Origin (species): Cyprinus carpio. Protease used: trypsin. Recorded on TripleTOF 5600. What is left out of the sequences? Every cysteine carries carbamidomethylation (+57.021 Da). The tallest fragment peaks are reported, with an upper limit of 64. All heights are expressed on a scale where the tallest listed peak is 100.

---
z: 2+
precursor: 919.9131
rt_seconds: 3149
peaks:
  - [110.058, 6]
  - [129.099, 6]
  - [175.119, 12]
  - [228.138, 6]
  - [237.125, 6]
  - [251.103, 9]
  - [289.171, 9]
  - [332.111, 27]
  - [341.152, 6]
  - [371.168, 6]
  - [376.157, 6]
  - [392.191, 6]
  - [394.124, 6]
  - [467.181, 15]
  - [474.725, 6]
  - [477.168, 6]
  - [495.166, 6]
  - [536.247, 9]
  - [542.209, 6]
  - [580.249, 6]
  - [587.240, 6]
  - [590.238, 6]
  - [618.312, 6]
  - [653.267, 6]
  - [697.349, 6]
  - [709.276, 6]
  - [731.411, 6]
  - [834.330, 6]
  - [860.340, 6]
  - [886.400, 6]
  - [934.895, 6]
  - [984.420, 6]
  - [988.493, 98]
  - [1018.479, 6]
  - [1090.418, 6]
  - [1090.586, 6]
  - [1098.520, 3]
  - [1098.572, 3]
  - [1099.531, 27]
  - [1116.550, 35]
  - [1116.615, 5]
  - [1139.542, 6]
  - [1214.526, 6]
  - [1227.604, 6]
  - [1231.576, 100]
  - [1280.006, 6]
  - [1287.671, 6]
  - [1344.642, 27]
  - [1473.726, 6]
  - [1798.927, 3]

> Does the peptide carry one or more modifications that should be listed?
No.

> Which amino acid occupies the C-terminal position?
Arginine [R].

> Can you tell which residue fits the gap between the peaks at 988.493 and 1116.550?
The distance between the peaks is 128.057, which fits the residue mass of glutamine (Q), 128.059.

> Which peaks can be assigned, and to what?
y1 +R 175.119 | y5 618.312 | y6 +I 731.411 | y8 +PC 988.493 | y9 +Q 1116.550 | y10 +D 1231.576 | y11 +L 1344.642 | b3 +TDD 332.111 | b4 +Y 495.166 | y9-H2O 1098.520 | y9-NH3 1099.531 | y10-NH3 1214.526 | b4-H2O 477.168 | b5-H2O 590.238 | b7-NH3 834.330 | b9-H2O 1090.418 | a4 467.181 | DDY internal 394.124

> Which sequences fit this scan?
TDDYLDQPCIESINR
ID confidence: 99%

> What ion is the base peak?
The ion y10 accounts for m/z 1231.576: the last 10 residues (DQPCIESINR), charge 1+.